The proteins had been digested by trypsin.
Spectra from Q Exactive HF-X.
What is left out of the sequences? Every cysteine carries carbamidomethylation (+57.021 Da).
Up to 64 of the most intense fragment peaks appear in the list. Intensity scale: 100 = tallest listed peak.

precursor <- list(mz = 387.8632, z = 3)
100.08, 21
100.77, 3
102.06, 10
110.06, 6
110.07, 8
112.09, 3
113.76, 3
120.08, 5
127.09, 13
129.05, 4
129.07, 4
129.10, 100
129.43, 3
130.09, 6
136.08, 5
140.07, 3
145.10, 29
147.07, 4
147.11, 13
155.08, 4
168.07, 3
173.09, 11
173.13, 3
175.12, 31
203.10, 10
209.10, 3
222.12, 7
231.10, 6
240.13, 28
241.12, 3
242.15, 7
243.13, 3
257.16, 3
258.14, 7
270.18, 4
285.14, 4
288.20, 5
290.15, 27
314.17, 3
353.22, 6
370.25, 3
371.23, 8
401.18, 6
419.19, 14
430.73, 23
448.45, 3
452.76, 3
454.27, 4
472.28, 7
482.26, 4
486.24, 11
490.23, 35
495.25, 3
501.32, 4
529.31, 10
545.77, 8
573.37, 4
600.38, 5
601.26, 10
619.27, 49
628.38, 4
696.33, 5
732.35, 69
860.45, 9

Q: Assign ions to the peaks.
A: 102.06 (immonium E), 112.09 (immonium R-17), 145.10 (a2), 155.08 (b2-18), 173.09 (b2), 175.12 (y1), 203.10 (internal-TE-28), 231.10 (internal-TE), 240.13 (internal-EK-18), 243.13 (internal-LE), 258.14 (internal-EK), 290.15 (y2), 314.17 (internal-LEA), 353.22 (internal-EKL-18), 371.23 (internal-EKL), 401.18 (y3-18), 419.19 (y3), 430.73 (y7^2), 472.28 (internal-TEKL), 486.24 (y8-18^2), 490.23 (y4), 495.25 (y8^2), 545.77 (y9^2), 601.26 (y5-18), 619.27 (y5), 732.35 (y6), 860.45 (y7)

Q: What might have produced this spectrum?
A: ATEKLEAEDR
Assignment confidence: firm

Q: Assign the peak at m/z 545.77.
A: Identity of m/z 545.77: y9^2 - the last 9 residues (TEKLEAEDR), charge 2+.

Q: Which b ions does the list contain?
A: b2.